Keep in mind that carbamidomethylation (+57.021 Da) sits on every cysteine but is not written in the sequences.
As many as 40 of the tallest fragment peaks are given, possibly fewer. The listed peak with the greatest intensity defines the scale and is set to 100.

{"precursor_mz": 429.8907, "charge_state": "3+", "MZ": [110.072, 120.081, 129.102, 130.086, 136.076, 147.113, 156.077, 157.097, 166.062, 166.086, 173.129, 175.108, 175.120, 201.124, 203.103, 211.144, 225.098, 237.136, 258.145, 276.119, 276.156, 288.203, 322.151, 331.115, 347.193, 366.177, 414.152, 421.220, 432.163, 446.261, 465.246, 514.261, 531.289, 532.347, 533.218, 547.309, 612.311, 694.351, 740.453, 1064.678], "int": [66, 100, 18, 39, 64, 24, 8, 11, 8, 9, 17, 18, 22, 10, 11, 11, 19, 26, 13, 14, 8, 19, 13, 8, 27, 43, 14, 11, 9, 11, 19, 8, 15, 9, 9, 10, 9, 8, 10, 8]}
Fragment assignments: y1 +K (147.113); y2 +E (276.156); y3 +A (347.193); y4 +V (446.261); y5 +T (547.309); b2 +VH (237.136); b3 +E (366.177); b4 +V (465.246); b5 +F (612.311); y1-H2O (129.102); y1-NH3 (130.086); y2-H2O (258.145); internal TV-CO (173.129); internal TV (201.124); H immonium (110.072); F immonium (120.081)
Best match: VHEVFETVAEK (confidence 99%)
PTMs: none
Molecular formula: C58H90N14O19
Share of listed intensity explained: 57%
Backbone bonds with an ion: 9 of 10
Neutral mass: 1286.650 Da

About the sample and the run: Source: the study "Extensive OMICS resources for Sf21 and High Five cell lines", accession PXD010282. Organisms in this study: Spodoptera frugiperda and Trichoplusia ni. Sample details: strain: Sf21; material: cells; extract: tryptic peptides, high pH reversed-phase prefractionated; method: MaxQuant Andromeda peak list, HCD FTMS. Peptides were generated by digestion with trypsin. Peaks come from MaxQuant's processed lists, in which most multiply charged fragments are given as 1+.